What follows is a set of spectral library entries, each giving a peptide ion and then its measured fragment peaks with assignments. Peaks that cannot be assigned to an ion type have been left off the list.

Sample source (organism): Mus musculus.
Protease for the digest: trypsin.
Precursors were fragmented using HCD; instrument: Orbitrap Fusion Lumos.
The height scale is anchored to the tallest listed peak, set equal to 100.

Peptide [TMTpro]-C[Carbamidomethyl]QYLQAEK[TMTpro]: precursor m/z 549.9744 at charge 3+
• 101.0710 — 8 [immonium Q];
• 136.0757 — 77 [immonium Y];
• 305.2144 — 14 [cleaved tag];
• 381.2281 — 7 [y4-H2O++];
• 451.3203 — 44 [y1];
• 465.2454 — 37 [b1];
• 562.3526 — 10 [y2-H2O];
• 565.3118 — 9 [a2];
• 580.3624 — 29 [y2];
• 593.3040 — 100 [b2];
• 651.4003 — 45 [y3];
• 728.3722 — 24 [a3];
• 756.3673 — 70 [b3];
• 762.4325 — 17 [y4-NH3];
• 779.4592 — 15 [y4];
• 869.4515 — 21 [b4]
Reliability: 99%